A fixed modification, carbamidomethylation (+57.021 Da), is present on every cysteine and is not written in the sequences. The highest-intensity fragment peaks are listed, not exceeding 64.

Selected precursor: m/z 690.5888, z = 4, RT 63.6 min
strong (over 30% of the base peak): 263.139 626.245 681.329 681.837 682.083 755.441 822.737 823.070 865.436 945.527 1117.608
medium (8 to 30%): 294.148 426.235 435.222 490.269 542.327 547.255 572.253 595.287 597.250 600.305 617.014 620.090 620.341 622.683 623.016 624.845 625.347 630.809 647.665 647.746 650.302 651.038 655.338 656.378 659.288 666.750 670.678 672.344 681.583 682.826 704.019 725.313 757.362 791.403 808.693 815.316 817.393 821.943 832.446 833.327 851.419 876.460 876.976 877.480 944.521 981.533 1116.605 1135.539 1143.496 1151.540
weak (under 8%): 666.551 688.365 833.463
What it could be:
#1 DGIEHIKSAIRAAEATSTEECPVKM(+15.99) 0.60
Neutral mass: 2758.326 Da
What each peak is:
m/z 294.148: y2
m/z 490.269: y4
m/z 650.302: y5
m/z 832.446: b16++
m/z 704.019: b20+++
m/z 1135.539: b21++
m/z 757.362: b21+++
m/z 822.737: b23+++
m/z 865.436: b24+++
m/z 823.070: b23+++ isotope

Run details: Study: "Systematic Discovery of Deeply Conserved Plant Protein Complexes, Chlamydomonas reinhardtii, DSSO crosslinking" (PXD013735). The sample analysed here came from Chlamydomonas reinhardtii. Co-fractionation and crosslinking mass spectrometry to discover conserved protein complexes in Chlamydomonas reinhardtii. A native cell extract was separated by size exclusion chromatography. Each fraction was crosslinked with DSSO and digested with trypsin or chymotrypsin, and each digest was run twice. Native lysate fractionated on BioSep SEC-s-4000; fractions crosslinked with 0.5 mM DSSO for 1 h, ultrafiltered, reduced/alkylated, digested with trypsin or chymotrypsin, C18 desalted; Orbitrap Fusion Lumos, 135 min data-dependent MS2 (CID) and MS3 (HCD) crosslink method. Conditions of this sample: run type: fraction series; strain: UTEX 90; material: whole-cell native extract; treatment: DSSO crosslinking (0.5 mM, 1 hour); extract: size exclusion chromatography fraction of native extract; fraction: SEC fraction 14. Protease: chymotrypsin. Tandem mass spectra were obtained on Orbitrap Fusion Lumos by means of CID fragmentation.